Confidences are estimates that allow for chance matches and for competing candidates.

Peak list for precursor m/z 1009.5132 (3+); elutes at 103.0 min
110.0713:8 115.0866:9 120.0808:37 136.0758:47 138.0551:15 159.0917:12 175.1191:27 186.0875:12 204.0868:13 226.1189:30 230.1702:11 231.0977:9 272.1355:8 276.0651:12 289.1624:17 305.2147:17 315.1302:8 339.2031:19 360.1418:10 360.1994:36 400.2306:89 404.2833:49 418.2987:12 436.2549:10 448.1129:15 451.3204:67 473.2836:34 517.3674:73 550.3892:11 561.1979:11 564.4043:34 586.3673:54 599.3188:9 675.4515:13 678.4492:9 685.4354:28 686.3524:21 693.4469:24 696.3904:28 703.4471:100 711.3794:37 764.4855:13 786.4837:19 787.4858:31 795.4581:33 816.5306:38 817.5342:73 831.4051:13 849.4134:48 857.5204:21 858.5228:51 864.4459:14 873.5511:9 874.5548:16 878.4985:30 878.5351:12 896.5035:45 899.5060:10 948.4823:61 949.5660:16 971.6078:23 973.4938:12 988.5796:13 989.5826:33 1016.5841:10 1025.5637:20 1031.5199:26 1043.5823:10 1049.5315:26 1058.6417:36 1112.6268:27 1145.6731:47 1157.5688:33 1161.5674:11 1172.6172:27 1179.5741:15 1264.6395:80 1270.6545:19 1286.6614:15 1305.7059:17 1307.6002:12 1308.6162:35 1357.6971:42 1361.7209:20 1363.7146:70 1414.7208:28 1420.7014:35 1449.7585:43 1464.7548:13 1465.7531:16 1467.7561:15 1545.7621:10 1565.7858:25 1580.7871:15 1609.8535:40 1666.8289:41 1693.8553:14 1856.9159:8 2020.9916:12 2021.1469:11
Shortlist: {"(+304.21)-VLWLGDC(+57.02)DVTDSGC(+57.02)SSLATVLLANR": "high"}
PTMs: a TMTpro tag on the N-terminus, carbamidomethylation on C7 and carbamidomethylation on C14 | Formula: C123[13C]7H213N33[15N]2O43S2 | Monoisotopic mass: 3025.5173 Da | Precursor error: +0.1 ppm | Explained intensity: 23% | Bonds covered: 15 of 24 | Taxon: Rattus norvegicus | Precursor neutral mass: 3025.518 Da | Residues whose order the peaks leave open: C7-S12, G13-L17
Annotation:
m/z 703.4471: b3
m/z 517.3674: b2
m/z 586.3673: y5
m/z 404.2833: b1
m/z 816.5306: b4
m/z 360.1994: y3
m/z 473.2836: y4
m/z 685.4354: y6
m/z 175.1191: y1
m/z 857.5204: y8
m/z 1361.7209: y13
m/z 786.4837: y7
m/z 305.2147: whole tag
m/z 289.1624: y2
m/z 448.1129: internal-GDC(+57.02)D
m/z 675.4515: a3
m/z 988.5796: b6
m/z 159.0917: Imm-W
m/z 1545.7621: y15-18
m/z 873.5511: b5
m/z 272.1355: y2-17

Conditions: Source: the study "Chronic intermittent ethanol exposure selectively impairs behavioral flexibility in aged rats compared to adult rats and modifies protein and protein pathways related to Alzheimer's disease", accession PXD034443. The sample was sourced from Rattus norvegicus. Sample conditions: material: hippocampus; time: young adult (8 weeks old at start); tmt mix: ethanol gavage and water gavage rats; fraction: 11. Protease: trypsin. Note that the instrument was Q Exactive HF.